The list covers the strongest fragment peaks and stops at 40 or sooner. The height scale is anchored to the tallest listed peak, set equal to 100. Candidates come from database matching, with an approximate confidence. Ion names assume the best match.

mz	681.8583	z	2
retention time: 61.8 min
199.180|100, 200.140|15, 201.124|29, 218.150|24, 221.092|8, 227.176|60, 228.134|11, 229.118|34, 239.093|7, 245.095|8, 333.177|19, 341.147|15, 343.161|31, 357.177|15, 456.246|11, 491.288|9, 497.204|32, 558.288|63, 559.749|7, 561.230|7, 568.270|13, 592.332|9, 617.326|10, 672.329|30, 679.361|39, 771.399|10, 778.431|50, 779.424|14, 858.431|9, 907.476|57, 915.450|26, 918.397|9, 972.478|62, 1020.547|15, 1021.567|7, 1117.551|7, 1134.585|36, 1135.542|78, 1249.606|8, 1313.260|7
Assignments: 907.476 is y9, 778.431 is y8, 679.361 is y7, 1134.585 is y11, 229.118 is b2, 343.161 is b3, 201.124 is a2, 218.150 is y2, 1020.547 is y10, 200.140 is y2-H2O, 357.177 is internal ENL, 568.270 is b5-NH3, 456.246 is b4, 771.399 is b7, 592.332 is y6, 491.288 is y5
Peptide call: VENLEVSTSSVAK
Est. probability: 99%
Mods: none; Chemical formula: C57H99N15O23; Calculated mass: 1361.7038 Da; Share of listed intensity explained: 40%; Protein's organism: Aquifex aeolicus; Neutral mass: 1361.702 Da; Order taken from the database: V1-E2, S9-V11, A12-K13

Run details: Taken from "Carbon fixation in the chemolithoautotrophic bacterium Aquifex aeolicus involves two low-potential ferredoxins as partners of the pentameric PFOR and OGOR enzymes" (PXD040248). The sample material stems from Aquifex aeolicus. Sample details: strain: VF5; material: cells; medium: SME mineral medium with thiosulfate under H2/CO2; time: late exponential phase; extract: total protein extract (5% SDS), S-Trap digestion. Digestion was done with trypsin. Peptides were fragmented with HCD and the spectra were recorded on Q Exactive.